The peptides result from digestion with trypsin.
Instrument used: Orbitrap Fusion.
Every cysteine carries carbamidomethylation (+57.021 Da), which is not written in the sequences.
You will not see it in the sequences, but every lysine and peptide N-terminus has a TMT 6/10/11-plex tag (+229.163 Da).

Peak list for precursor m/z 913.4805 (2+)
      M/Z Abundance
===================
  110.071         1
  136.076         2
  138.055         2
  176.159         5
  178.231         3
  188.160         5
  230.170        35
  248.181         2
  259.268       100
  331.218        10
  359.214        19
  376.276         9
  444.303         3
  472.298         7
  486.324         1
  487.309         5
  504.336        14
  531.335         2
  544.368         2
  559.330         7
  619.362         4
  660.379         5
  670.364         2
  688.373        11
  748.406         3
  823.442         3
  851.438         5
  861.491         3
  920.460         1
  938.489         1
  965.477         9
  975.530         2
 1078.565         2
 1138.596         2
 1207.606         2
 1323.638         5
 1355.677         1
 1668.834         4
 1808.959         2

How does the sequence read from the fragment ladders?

The uncharged mass of the precursor at m/z 913.4805 (2+) is 1824.946 Da.

Take water plus a proton (19.018) as the start and read the y series from the C-terminus:
y1 376.276: +357.258 = K(+229.16)
y2 504.336: +128.060 = Q
y3 619.362: +115.026 = D
y4 748.406: +129.044 = E
y5 861.491: +113.085 = L/I
y6 975.530: +114.039 = N
y7 1138.596: +163.066 = Y
Step from the last y ion to MH+: 687.36 = unidentified residues

We read the b series from the N-terminus, starting from a proton (1.007):
b1 359.214: +358.207 = E with the terminal +229.16
b2 472.298: +113.084 = L/I
b3 559.330: +87.032 = S
b4 688.373: +129.043 = E
b5 851.438: +163.065 = Y
b6 965.477: +114.039 = N
b7 1078.565: +113.088 = L/I
b8 1207.606: +129.041 = E
Last b ion to whole peptide (MH+, less water): 600.34 = unidentified residues

We match the spectrum to ELSEYNLEDQK, calculated mass 1824.951 Da. These steps cannot tell L from I.

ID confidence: 99%
Fragment ions:
136.076: Imm-Y
230.170: tag ion
331.218: a1
359.214: b1
376.276: y1
444.303: a2
472.298: b2
486.324: y2-H2O
487.309: y2-NH3
504.336: y2
531.335: a3
559.330: b3
619.362: y3
660.379: a4
670.364: b4-H2O
688.373: b4
748.406: y4
823.442: a5
851.438: b5
861.491: y5
965.477: b6
975.530: y6
1078.565: b7
1138.596: y7
1207.606: b8